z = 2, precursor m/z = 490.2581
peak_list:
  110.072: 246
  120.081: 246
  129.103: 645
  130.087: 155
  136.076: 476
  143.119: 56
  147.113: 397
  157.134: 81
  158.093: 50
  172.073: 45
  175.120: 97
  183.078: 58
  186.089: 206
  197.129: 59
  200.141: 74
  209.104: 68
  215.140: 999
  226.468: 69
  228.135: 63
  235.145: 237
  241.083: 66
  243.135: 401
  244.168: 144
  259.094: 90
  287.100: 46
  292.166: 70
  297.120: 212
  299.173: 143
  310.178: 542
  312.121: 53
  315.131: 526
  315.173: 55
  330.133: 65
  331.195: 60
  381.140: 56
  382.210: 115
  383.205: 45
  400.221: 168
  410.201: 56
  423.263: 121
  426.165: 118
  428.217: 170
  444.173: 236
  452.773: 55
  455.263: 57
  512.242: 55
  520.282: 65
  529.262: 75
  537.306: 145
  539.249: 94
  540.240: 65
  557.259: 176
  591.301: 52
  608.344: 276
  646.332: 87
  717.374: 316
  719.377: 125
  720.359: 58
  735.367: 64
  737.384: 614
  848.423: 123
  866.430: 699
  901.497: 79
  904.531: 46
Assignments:
147.113  y1
310.178  y2
423.263  y3
537.306  y4
608.344  y5
737.384  y6
866.430  y7
243.135  b2
557.259  b5
129.103  y1-H2O
130.087  y1-NH3
292.166  y2-H2O
520.282  y4-NH3
719.377  y6-H2O
720.359  y6-NH3
848.423  y7-H2O
539.249  b5-H2O
215.140  a2
529.262  a5
158.093  internal-AN-CO
186.089  internal-AN
200.141  internal-NI-CO
228.135  internal-NI
241.083  internal-EE-H2O
259.094  internal-EE
297.120  internal-EAN-H2O
299.173  internal-ANI
312.121  internal-EEA-H2O
315.131  internal-EAN
330.133  internal-EEA
428.217  internal-EANI
444.173  internal-EEAN
136.076  immonium Y
Hits:
#1 IEEANIYK (99%)
Theoretical neutral mass: 978.5022 Da
Mass error: -0.6 ppm
Explained intensity: 73%
Bonds covered: 7 of 7
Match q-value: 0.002
Observed mass: 978.502 Da
Residues the ladder does not order: none

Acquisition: The digest was prepared with trypsin. Precursor fragmentation: HCD.